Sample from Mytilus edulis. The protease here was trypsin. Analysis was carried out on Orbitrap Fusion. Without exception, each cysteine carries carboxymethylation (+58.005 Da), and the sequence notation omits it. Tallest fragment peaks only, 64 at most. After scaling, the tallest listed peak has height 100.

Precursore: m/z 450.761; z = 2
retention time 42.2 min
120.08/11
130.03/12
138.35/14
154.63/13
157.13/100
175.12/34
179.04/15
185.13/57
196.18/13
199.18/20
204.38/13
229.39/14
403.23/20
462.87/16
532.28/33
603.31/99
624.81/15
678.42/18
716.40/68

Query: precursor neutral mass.
899.507 Da, where the mass equals 2 times (m/z − 1.00728).

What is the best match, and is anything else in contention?
ALLAEIDR, probability 0.98

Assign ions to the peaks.
* 157.13 = a2
* 603.31 = y5
* 716.40 = y6
* 185.13 = b2
* 175.12 = y1
* 532.28 = y4
* 403.23 = y3

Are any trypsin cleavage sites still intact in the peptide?
None present.